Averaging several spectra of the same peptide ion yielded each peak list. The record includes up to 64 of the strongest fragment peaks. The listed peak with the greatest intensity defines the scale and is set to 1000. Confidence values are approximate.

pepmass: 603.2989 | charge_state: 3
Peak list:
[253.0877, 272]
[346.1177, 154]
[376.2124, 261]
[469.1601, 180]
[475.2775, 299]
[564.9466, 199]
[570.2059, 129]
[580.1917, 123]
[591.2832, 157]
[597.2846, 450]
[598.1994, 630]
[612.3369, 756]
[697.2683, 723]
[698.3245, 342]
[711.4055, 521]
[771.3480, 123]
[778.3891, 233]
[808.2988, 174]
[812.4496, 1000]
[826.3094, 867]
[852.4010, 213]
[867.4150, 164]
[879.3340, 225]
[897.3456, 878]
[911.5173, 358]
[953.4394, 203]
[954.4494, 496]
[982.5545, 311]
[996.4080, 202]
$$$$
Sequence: DHTDEVEAVTVHVTQK
Posterior probability: 0.99
Modifications: none; Elemental formula: C76H122N22O29; Order not fixed by the main ion series: T3-D4, T14-K16
What each peak is:
253.0877 → b2
346.1177 → int TDE
376.2124 → y3
469.1601 → b4
475.2775 → y4
564.9466 → y15+++
570.2059 → a5
580.1917 → b5-H2O
597.2846 → precursor-H2O+++
598.1994 → b5
612.3369 → y5
697.2683 → b6
711.4055 → y6
778.3891 → y14++
808.2988 → b7-H2O
812.4496 → y7
826.3094 → b7
879.3340 → b8-H2O
897.3456 → b8
911.5173 → y8
982.5545 → y9
996.4080 → b9

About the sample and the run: The biological material was derived from Zea mays. How were the ions fragmented? By CID.